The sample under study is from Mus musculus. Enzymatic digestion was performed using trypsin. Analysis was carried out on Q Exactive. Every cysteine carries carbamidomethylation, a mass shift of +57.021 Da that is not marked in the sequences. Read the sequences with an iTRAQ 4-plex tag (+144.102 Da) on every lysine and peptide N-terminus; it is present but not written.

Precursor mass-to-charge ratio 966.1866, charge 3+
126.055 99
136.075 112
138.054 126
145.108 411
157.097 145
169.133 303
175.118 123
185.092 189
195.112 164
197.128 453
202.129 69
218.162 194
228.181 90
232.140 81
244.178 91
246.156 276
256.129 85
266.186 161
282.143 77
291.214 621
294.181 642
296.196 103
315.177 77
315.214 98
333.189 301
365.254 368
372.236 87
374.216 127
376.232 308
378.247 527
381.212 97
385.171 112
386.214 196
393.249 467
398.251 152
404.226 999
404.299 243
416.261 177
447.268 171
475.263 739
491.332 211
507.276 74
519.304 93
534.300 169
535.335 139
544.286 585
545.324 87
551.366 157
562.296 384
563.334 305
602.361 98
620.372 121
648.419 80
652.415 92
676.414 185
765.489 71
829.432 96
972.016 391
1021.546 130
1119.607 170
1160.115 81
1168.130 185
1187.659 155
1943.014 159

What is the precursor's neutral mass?
2895.538 Da, calculated as (m/z − 1.00728) × 3.

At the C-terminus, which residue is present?
It is lysine (K).

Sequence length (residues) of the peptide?
Residues: 25.

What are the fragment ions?
145.11 is tag ion, 157.10 is internal-SP-CO, 169.13 is internal-PV-CO, 185.09 is internal-SP, 195.11 is internal-PP, 197.13 is internal-PV, 218.16 is a1, 246.16 is b1, 256.13 is internal-ASP, 282.14 is internal-SPP, 291.21 is y1, 294.18 is internal-PPV, 296.20 is internal-PVV, 315.18 is b2-H2O, 333.19 is b2, 376.23 is a3, 378.25 is y2, 381.21 is internal-SPPV, 385.17 is internal-PSAE, 386.21 is b3-H2O, 393.25 is internal-PPVV, 404.23 is b3, 447.27 is a4, 475.26 is b4, 491.33 is y3, 534.30 is a5, 544.29 is b5-H2O, 562.30 is b5, 602.36 is y4-H2O, 620.37 is y4, 972.02 is y16++, 1021.55 is y17++, 1119.61 is y19++, 1168.13 is y20++, 1187.66 is y9, 1943.01 is y16

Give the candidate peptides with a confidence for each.
TSAASPPVVPSAEQSRPIVEEELSK [0.99]

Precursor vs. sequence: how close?
The error is -1.8 ppm, given a calculated m/z of 966.1884.

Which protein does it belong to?
Protein phosphatase 1, regulatory (inhibitor) subunit 2, pseudogene 5 (Ppp1r2-ps5, A0ABA7IW32), residues 128 to 152; number of other genes with the same peptide: 1.

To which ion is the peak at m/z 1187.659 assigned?
The peak at m/z 1187.659 belongs to y9, i.e. the last 9 residues (PIVEEELSK), charge 1+.

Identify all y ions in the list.
y1, y2, y3, y4, y9, y16, y17, y19 and y20.